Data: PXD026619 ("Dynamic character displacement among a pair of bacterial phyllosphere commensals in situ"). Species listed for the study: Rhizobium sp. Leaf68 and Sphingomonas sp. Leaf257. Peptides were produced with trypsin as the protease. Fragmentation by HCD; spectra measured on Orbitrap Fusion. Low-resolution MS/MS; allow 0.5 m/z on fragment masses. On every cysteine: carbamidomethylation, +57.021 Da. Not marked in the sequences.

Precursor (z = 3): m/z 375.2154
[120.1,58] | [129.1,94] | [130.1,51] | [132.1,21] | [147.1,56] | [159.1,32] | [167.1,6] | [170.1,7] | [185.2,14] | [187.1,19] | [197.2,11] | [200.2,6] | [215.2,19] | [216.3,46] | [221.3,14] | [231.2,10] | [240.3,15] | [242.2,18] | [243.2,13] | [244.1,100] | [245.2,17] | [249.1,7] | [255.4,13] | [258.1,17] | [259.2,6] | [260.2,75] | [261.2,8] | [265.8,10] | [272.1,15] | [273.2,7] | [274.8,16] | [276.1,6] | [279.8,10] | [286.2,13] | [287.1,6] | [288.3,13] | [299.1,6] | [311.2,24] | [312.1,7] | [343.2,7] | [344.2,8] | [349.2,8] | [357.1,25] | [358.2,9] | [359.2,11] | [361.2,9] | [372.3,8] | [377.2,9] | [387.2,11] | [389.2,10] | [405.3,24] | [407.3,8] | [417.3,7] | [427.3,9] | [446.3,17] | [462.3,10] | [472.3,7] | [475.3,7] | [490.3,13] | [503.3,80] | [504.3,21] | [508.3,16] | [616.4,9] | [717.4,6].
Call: MKFTLGWLK, 99%
Theoretical neutral mass: 1122.6260 Da; Precursor error: -1.4 ppm; Bond coverage: 6 of 8; From protein: Phenylalanine--tRNA ligase beta subunit (pheT, A0ABU5LQX9); Location: 1-9; Precursor neutral mass: 1122.624 Da; Order taken from the database: M1-F3
Fragment ions: 120.1 = Imm-F, 129.1 = y1-H2O, 147.1 = y1, 159.1 = Imm-W, 242.2 = b2-H2O or y2-H2O, 260.2 = y2, 311.2 = b5 2+, 359.2 = y6 2+, 389.2 = b3-H2O, 407.3 = b3, 446.3 = y3, 490.3 = b4-H2O, 503.3 = y4, 504.3 = y4 iso1, 508.3 = b4, 616.4 = y5, 717.4 = y6